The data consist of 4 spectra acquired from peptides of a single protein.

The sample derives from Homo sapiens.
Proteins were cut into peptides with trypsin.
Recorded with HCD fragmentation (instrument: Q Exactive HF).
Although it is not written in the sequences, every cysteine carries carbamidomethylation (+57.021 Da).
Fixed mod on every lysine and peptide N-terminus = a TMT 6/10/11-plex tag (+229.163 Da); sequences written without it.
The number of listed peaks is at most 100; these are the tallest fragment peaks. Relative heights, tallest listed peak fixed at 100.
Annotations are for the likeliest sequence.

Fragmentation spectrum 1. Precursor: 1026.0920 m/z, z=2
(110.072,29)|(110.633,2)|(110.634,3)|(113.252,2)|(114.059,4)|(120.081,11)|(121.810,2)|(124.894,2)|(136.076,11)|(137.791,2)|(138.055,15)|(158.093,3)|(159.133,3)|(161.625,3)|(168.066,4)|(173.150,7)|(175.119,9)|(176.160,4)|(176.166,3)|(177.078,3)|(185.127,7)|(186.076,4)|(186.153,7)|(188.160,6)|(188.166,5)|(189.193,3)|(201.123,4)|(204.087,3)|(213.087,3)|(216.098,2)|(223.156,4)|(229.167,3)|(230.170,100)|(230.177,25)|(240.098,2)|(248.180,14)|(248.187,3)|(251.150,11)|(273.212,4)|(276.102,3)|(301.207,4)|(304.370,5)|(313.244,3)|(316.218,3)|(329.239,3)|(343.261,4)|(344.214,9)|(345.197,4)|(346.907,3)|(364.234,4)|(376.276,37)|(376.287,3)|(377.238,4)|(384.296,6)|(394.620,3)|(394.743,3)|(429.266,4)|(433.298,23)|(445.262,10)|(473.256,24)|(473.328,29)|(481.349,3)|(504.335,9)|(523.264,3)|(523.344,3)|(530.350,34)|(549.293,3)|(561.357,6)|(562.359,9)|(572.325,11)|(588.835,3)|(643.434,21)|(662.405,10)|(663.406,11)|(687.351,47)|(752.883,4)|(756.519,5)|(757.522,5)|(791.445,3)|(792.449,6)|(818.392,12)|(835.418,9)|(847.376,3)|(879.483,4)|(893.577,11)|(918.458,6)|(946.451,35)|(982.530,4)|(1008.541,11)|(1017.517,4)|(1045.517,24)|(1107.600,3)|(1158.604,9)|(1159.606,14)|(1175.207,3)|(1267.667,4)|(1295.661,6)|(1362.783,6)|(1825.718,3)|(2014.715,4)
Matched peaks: 376.276 (y1) | 473.328 (y2) | 530.350 (y3) | 643.434 (y4) | 756.519 (y5) | 893.577 (y6) | 344.214 (b1) | 473.256 (b2) | 572.325 (b3) | 687.351 (b4) | 818.392 (b5) | 946.451 (b6) | 1045.517 (b7) | 1158.604 (b8) | 1295.661 (b9) | 316.218 (a1) | 445.262 (a2) | 918.458 (a6) | 1017.517 (a7) | 1267.667 (a9) | 223.156 (int(LH-28)) | 251.150 (int(LH)) | 364.234 (int(LHL)) | 110.072 (Imm-H) | 230.170 (intact tag)
Peptide matches:
#1 NEVDMQVLHLLGPK	0.99

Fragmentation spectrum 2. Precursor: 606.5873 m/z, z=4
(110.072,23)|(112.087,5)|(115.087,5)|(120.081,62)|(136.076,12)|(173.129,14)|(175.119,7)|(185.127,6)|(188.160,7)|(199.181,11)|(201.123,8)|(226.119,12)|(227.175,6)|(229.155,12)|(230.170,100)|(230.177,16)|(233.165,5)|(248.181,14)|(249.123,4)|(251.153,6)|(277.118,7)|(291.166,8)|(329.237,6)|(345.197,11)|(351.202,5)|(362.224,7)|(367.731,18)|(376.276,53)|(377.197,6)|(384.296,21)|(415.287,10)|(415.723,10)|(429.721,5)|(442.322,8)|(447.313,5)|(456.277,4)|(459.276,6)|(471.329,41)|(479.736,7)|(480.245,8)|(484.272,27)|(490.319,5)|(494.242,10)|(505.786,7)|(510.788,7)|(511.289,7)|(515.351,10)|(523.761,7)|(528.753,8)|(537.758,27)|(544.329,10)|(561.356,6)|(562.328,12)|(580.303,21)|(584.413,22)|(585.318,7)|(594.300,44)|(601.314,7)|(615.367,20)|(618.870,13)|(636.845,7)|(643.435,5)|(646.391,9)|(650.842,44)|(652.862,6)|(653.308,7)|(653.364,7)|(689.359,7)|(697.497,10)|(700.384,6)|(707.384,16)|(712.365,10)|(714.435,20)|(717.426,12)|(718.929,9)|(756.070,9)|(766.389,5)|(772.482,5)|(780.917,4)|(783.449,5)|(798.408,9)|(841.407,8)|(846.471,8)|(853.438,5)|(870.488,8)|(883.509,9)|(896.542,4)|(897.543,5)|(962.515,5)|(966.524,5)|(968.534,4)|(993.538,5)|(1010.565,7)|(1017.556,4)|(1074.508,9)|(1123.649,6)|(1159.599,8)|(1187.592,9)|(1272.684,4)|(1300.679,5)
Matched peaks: 376.276 (y1) | 367.731 (y4^2) | 1010.565 (y6) | 505.786 (y6^2) | 1123.649 (y7) | 562.328 (y7^2) | 618.870 (y8^2) | 718.929 (y10^2) | 783.449 (y11^2) | 345.197 (b1) | 251.153 (b2^2) | 429.721 (b5^2) | 494.242 (b6^2) | 1074.508 (b7) | 537.758 (b7^2) | 1187.592 (b8) | 594.300 (b8^2) | 1300.679 (b9) | 650.842 (b9^2) | 707.384 (b10^2) | 780.917 (b11^2) | 515.351 (y2-17) | 646.391 (y3-17) | 717.426 (y4-17) | 846.471 (y5-17) | 993.538 (y6-17) | 484.272 (b2-17) | 291.166 (b3-17^2) | 712.365 (b4-17) | 841.407 (b5-17) | 528.753 (b7-18^2) | 1159.599 (a8) | 1272.684 (a9) | 173.129 (int(SL-28)) | 199.181 (int(LL-28)) | 201.123 (int(SL)) | 227.175 (int(LL)) | 249.123 (int(FE-28)) | 277.118 (int(FE)) | 112.087 (Imm-R-17) | 120.081 (Imm-F) | 230.170 (intact tag)
Peptide matches:
#1 DRPMEESLLLFEAMRK	0.99

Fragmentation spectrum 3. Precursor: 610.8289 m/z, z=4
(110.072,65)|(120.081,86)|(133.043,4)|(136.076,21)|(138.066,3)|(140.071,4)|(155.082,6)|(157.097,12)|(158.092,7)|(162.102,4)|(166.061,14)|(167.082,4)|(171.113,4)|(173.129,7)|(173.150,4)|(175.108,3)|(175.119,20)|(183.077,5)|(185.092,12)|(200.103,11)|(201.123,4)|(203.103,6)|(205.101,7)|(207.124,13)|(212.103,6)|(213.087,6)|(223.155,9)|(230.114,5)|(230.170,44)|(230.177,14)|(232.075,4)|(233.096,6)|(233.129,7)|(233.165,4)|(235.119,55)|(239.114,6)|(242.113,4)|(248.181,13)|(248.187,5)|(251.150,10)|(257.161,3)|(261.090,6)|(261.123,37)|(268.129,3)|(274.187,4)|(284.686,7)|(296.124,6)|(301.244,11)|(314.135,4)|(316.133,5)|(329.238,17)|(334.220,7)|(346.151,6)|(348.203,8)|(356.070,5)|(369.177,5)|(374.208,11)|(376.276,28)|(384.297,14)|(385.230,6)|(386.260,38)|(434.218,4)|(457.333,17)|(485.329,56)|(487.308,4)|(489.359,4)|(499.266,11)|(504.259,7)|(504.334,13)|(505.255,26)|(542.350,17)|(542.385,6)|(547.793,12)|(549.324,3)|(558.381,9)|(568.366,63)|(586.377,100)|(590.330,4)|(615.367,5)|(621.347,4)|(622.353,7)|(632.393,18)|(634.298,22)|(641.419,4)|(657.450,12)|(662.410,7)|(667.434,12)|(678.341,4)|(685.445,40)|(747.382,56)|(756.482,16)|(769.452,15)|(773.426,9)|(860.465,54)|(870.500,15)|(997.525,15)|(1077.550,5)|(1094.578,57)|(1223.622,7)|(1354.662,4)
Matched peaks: 175.119 (y1) | 274.187 (y2) | 434.218 (y3) | 505.255 (y4) | 634.298 (y5) | 747.382 (y6) | 860.465 (y7) | 997.525 (y8) | 499.266 (y8^2) | 1094.578 (y9) | 547.793 (y9^2) | 1223.622 (y10) | 1354.662 (y11) | 329.238 (b1) | 386.260 (b2) | 485.329 (b3) | 586.377 (b4) | 685.445 (b5) | 756.482 (b6) | 158.092 (y1-17) | 257.161 (y2-17) | 1077.550 (y9-17) | 568.366 (b4-18) | 667.434 (b5-18) | 301.244 (a1) | 457.333 (a3) | 558.381 (a4) | 657.450 (a5) | 157.097 (int(GV)) | 171.113 (int(VA)) | 173.129 (int(VT-28)) | 175.108 (int(TT-28)) | 185.092 (int(TT-18)) | 200.103 (int(AQ)) | 201.123 (int(VT)) | 203.103 (int(TT)) | 205.101 (int(TM-28)) | 207.124 (int(PH-28)) | 212.103 (int(QT-18)) | 223.155 (int(HL-28)) | 230.114 (int(QT)) | 232.075 (int(AC)) | 233.096 (int(TM)) | 235.119 (int(PH)) | 251.150 (int(HL)) | 261.090 (int(ME)) | 348.203 (int(PHL)) | 590.330 (int(PHLLE)) | 110.072 (Imm-H) | 133.043 (Imm-C(cam)) | 230.170 (intact tag)
Peptide matches:
#1 VGVTVAQTTMEPHLLEACVR	0.99

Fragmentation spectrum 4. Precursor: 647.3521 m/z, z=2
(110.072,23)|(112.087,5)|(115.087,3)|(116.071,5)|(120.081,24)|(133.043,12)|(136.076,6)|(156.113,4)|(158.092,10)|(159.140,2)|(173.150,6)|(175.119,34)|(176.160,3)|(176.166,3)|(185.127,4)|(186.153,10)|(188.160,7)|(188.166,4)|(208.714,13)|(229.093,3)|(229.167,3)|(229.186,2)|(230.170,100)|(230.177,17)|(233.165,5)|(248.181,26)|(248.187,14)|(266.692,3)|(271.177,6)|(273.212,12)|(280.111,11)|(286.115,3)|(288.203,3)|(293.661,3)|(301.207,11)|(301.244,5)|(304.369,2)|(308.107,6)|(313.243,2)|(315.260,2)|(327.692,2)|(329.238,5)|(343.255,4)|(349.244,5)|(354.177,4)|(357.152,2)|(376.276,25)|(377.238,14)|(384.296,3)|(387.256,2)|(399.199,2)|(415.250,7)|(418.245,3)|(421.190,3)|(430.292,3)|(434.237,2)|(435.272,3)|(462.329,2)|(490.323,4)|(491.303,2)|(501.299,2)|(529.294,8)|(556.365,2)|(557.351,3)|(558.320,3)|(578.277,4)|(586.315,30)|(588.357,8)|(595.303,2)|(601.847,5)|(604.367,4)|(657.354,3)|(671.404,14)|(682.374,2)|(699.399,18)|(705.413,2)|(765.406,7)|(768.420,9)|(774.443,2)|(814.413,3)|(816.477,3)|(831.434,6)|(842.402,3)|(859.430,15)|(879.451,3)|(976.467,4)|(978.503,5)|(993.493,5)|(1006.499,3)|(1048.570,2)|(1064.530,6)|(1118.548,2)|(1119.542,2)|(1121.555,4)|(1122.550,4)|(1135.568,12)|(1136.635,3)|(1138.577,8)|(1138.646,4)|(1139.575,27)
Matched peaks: 175.119 (y1) | 288.203 (y2) | 435.272 (y3) | 595.303 (y4) | 765.406 (y6) | 879.451 (y7) | 993.493 (y8) | 301.207 (b1) | 415.250 (b2) | 529.294 (b3) | 586.315 (b4) | 699.399 (b5) | 859.430 (b6) | 1006.499 (b7) | 158.092 (y1-17) | 271.177 (y2-17) | 418.245 (y3-17) | 578.277 (y4-17) | 976.467 (y8-17) | 682.374 (b5-17) | 842.402 (b6-17) | 273.212 (a1) | 387.256 (a2) | 501.299 (a3) | 558.320 (a4) | 671.404 (a5) | 831.434 (a6) | 978.503 (a7) | 286.115 (int(NNG)) | 399.199 (int(NNGI)) | 421.190 (int(ICF)) | 112.087 (Imm-R-17) | 120.081 (Imm-F) | 133.043 (Imm-C(cam)) | 230.170 (intact tag)
Peptide matches:
#1 ANNGICFLR	0.99

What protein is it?
Glutamine--tRNA ligase (QARS1, P47897).

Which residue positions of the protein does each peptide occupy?
NEVDMQVLHLLGPK (167-180), ANNGICFLR (293-301), DRPMEESLLLFEAMRK (377-392), VGVTVAQTTMEPHLLEACVR (539-558).

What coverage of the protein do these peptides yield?
The sequence coverage is 59 of 775 residues, equal to 8%.